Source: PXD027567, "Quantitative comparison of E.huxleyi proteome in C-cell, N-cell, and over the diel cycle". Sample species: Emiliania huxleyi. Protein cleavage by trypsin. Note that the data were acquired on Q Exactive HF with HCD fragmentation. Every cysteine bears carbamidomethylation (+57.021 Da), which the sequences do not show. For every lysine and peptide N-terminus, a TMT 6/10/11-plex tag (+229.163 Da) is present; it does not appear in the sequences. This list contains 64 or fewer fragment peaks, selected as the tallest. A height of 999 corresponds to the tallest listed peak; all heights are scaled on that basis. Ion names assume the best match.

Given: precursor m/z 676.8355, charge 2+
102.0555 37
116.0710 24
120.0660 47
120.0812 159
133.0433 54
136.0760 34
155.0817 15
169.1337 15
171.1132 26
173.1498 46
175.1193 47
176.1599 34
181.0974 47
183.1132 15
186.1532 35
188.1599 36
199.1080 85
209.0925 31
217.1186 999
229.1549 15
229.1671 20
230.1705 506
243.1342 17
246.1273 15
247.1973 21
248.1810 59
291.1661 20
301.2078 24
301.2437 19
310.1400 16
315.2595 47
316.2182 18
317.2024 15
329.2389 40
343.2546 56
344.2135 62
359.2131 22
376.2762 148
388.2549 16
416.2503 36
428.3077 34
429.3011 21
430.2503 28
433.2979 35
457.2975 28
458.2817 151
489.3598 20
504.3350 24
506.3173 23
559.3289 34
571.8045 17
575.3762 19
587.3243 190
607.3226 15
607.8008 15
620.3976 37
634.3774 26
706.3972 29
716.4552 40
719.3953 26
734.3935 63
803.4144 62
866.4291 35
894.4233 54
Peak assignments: 120.0660 is y1; 217.1186 is y2; 343.2546 is b1; 458.2817 is b2; 587.3243 is b3; 734.3935 is b4; 894.4233 is b5; 102.0555 is y1-H2O; 199.1080 is y2-H2O; 315.2595 is a1; 559.3289 is a3; 706.3972 is a4; 866.4291 is a5; 243.1342 is int(LE); 120.0812 is immonium F; 133.0433 is immonium C(cam); 230.1705 is cleaved tag
Candidate peptides: {"IDEFCLEPT": "99%"}
Elemental formula: C57[13C]4H94N11[15N]O20S
Calculated mass: 1351.6533 Da
From protein: Oxygen-evolving enhancer protein 1 of photosystem II (PSBO_2, R1D369)
Residues: 105-113
Specificity: one end was not made by the enzyme
Order not shown by the fragments: L6-E7